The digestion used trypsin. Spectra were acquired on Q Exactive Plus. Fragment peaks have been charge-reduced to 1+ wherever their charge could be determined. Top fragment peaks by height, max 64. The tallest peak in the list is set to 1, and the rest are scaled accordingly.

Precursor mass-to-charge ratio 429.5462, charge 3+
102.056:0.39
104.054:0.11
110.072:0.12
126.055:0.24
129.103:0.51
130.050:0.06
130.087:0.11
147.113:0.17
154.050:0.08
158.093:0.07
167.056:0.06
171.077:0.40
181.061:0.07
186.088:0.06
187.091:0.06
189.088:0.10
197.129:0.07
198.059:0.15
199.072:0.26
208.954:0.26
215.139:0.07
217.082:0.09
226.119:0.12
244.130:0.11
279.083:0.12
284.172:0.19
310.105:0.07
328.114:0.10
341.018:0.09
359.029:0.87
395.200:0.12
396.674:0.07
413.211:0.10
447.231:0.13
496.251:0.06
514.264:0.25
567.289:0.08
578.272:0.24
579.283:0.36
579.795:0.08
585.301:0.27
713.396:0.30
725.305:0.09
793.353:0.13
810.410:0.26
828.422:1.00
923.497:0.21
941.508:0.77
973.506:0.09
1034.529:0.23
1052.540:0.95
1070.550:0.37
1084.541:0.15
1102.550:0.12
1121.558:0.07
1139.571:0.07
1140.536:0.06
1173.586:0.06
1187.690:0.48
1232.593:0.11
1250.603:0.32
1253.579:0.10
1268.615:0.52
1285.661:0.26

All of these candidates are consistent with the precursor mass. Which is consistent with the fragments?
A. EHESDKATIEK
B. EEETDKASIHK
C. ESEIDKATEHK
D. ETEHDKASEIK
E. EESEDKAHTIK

Answer: C (ESEIDKATEHK).

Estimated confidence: firm, 99%
Labelled peaks:
m/z 828.422: y7
m/z 1052.540: y9-H2O
m/z 941.508: y8
m/z 129.103: y1-H2O
m/z 102.056: a1
m/z 1070.550: y9
m/z 713.396: y6
m/z 585.301: y5
m/z 810.410: y7-H2O
m/z 199.072: b2-H2O
m/z 514.264: y4
m/z 923.497: y8-H2O
m/z 284.172: y2
m/z 147.113: y1
m/z 110.072: Imm-H
m/z 130.087: y1-NH3
m/z 244.130: int. DK
m/z 189.088: a2
m/z 328.114: b3-H2O
m/z 217.082: b2
m/z 567.289: y5-H2O
m/z 1139.571: y10-H2O
m/z 496.251: y4-H2O